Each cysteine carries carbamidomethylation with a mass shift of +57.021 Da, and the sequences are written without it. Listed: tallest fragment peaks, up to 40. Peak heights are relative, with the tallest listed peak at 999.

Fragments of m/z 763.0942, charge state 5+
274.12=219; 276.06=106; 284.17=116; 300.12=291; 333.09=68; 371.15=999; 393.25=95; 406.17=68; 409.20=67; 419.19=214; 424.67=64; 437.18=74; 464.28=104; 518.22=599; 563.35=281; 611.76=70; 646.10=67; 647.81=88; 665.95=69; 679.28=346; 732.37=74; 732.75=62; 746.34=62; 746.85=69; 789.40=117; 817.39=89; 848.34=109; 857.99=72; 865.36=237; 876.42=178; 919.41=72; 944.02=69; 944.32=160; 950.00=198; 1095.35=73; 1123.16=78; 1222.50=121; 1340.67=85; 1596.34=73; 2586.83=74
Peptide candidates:
* CIYQNWVCDGEDDCKDNGDEDGCESGPHDVHK with an M+1 precursor	medium
* CIYQNWVCDGEDDCKDN[Deamidated]GDEDGCESGPHDVHK	very low
Protein match: Low-density lipoprotein receptor-related protein 2 (LRP2, P98164)
Location: 234-265
Protein's organism: Homo sapiens
Measured neutral mass: 3810.435 Da (M+1 peak)
Fragment ions for the first candidate: 371.15 = ESGP internal, 679.28 = b5, 865.36 = b6, 274.12 = b2, 876.42 = y8, 1222.50 = y11, 789.40 = y7, 284.17 = y2, 848.34 = b6-NH3, 732.37 = y6, 437.18 = b3, 857.99 = y23^3, 611.76 = y11^2, 406.17 = YQN internal, 333.09 = CDG internal

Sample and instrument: Taxonomy: Homo sapiens. Enzyme used for proteolysis: trypsin. Fragmentation type: HCD.